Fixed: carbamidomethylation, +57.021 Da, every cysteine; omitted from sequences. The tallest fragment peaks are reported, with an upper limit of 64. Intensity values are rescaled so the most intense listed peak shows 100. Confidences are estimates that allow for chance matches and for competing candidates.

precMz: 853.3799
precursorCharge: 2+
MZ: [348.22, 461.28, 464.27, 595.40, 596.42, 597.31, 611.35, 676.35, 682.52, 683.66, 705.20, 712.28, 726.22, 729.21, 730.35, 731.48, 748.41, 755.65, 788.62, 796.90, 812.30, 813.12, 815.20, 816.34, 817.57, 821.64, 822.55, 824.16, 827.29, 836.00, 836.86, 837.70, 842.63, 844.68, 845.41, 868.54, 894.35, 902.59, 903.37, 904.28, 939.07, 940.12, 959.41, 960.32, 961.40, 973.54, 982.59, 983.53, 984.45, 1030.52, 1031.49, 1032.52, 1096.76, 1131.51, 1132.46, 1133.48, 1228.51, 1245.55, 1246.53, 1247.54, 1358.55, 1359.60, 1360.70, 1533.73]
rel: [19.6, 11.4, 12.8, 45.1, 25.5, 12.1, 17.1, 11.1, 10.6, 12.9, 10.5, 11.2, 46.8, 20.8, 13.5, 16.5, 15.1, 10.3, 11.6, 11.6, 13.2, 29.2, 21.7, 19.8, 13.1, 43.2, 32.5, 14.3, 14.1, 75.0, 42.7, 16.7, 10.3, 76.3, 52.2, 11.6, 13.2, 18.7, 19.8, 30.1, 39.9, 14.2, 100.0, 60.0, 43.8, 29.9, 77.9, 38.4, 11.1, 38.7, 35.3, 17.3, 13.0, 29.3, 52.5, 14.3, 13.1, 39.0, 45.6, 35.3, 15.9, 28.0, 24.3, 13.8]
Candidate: M[Oxidation]SILNTAGSGM[Oxidation]FSSDR (confidence 99%)
Modifications: oxidation on M1 and oxidation on M11
Chemical formula: C68H112N20O27S2
Intensity explained: 29%
Cleavages seen: 9 of 15
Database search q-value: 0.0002
Observed mass: 1704.745 Da
Annotated peaks:
348.22	b3
461.28	b4
464.27	y4
611.35	y5
676.35	b6
729.21	b7-H2O
815.20	y7
844.68	prec-H2O++
902.59	y8
959.41	y9
960.32	y9 isotope
1030.52	y10
1131.51	y11
1228.51	y12-NH3
1245.55	y12
1358.55	y13

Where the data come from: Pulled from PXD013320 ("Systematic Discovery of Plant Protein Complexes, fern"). Source species: Ceratopteris richardii. Recorded for this sample: run type: fraction series; material: frond extract; extract: native extract, size exclusion chromatography. Enzyme used for proteolysis: trypsin. The mass spectrometer used for acquisition was Orbitrap Fusion. Fragments were measured at unit resolution, so match them within 0.5 m/z.